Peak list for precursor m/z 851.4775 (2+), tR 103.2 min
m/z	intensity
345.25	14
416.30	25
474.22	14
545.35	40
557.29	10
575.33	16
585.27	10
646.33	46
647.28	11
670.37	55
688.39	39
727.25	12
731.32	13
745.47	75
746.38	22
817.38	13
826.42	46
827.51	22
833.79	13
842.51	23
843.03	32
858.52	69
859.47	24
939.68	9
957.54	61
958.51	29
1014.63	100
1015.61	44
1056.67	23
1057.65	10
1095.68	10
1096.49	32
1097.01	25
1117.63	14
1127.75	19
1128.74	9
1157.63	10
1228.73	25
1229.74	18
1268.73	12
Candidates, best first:
1) LAM(ox)AATLGVIVTEAGIR, probability 99%
Elemental formula: C74H132N20O23S | Bond coverage: 8 of 16 | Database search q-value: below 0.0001
Fragment assignments:
345.25	14	y3
416.30	25	y4
474.22	14	b5
545.35	40	y5
557.29	10	b6-H2O
575.33	16	b6
585.27	10	unknown
646.33	46	y6
647.28	11	y6 M+1
670.37	55	b7-H2O
688.39	39	b7
727.25	12	unknown
731.32	13	unknown
745.47	75	y7 or b8
746.38	22	unknown
817.38	13	unknown
826.42	46	b9-H2O
827.51	22	b9-H2O M+1
833.79	13	unknown
842.51	23	p-H2O^2+
843.03	32	unknown
858.52	69	y8
859.47	24	y8 M+1
939.68	9	y9-H2O or b10-H2O
957.54	61	y9 or b10
958.51	29	unknown
1014.63	100	y10
1015.61	44	y10 M+1
1056.67	23	b11
1057.65	10	b11 M+1
1095.68	10	unknown
1096.49	32	unknown
1097.01	25	unknown
1117.63	14	unknown
1127.75	19	y11
1128.74	9	y11 M+1
1157.63	10	b12
1228.73	25	y12
1229.74	18	y12 M+1
1268.73	12	b13-H2O

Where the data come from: The sample is from Prymnesium parvum. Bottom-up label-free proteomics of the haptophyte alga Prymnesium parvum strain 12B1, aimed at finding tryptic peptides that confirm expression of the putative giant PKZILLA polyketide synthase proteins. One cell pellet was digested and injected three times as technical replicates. Conditions of this sample: strain: 12B1; material: lyophilized cell pellet; extract: tryptic peptides (urea/SDS lysate). Digestion of the proteins employed trypsin. Instrument: Orbitrap Fusion; fragmentation: CID. Expect fragment mass errors of up to 0.5 m/z.